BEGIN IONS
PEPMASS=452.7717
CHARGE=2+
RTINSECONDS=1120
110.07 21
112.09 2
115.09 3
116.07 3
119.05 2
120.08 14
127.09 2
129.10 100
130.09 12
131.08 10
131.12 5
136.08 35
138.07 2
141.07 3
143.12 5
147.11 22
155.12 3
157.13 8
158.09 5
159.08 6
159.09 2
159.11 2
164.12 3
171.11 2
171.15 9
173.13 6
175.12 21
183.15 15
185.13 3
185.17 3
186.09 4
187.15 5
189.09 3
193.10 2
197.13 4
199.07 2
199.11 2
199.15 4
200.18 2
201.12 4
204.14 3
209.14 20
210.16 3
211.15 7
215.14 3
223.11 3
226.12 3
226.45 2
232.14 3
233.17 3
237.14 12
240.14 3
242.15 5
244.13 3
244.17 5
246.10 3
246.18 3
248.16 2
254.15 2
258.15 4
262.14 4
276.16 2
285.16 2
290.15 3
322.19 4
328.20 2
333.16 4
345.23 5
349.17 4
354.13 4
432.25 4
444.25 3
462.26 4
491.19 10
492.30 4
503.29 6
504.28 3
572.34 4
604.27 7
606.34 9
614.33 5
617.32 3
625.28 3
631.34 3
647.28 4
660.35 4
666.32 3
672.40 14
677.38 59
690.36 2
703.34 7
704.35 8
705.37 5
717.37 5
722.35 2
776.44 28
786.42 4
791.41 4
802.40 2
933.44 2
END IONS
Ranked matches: {"KVANFLGR": 0.99}
Modifications: none | Elemental formula: C41H69N13O10 | Mass error: -0.2 ppm | Explained intensity: 25% | Cleavages seen: 7 of 7 | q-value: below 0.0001 | Order not fixed by the main ion series: none
Fragment annotation: 112.09 imm. R-NH3; 120.08 imm. F; 158.09 y(1)-NH3+; 175.12 y(1)+; 200.18 a(2)+; 210.16 b(2)-H2O+; 211.15 b(2)-NH3+; 232.14 y(2)+; 285.16 int(VAN); 328.20 y(3)-NH3+; 333.16 int(ANF); 345.23 y(3)+; 492.30 y(4)+; 606.34 y(5)+; 660.35 y(6)-NH3+; 677.38 y(6)+; 776.44 y(7)+

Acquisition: The peptides result from digestion with trypsin. Ions fragmented via HCD.